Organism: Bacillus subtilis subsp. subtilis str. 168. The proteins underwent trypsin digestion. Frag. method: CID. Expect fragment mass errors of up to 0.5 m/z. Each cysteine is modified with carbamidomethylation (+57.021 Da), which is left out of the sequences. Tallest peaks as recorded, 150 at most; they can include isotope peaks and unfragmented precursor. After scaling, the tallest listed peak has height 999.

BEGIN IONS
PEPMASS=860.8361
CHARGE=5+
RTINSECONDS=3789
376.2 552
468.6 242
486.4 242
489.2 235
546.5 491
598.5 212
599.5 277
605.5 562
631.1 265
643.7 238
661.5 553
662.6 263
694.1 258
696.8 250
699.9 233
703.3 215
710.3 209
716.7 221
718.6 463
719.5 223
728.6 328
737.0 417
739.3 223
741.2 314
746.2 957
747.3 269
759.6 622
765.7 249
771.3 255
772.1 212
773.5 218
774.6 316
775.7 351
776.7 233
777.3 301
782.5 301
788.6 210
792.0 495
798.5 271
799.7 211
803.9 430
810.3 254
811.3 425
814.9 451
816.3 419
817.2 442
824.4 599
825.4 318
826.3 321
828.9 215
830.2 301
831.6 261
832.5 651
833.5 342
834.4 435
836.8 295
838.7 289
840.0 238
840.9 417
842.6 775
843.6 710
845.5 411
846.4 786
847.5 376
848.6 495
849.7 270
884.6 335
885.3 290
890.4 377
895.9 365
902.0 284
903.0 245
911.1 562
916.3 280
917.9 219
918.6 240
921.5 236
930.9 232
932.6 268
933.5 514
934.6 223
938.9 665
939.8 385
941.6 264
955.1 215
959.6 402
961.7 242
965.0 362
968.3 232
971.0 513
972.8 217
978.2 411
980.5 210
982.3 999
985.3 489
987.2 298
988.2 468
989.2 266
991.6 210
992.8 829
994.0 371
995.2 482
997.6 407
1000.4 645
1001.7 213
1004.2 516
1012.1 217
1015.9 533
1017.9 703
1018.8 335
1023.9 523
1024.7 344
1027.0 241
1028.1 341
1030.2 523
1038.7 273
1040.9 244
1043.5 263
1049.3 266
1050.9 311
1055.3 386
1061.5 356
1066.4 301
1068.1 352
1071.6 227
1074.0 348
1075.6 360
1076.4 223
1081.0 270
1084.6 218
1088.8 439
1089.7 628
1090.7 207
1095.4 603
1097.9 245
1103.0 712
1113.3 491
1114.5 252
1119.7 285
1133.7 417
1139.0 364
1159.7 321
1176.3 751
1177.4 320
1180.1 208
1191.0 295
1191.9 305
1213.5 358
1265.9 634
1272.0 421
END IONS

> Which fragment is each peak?
y3 (376.2), y4 (489.2), y6 (661.5), y7 (774.6), y10 (1119.7), b7 (824.4), b20++ (1049.3), b21++ (1113.3), y19++ or a10 (1038.7), y6 13C (662.6), b7 13C (825.4)

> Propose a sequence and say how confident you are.
VRELVVQAGNTGTQDKATDLQSIQDEISALTDEIDGISNR
How sure: 0.99

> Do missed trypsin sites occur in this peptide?
missed=2; after R2 and K16.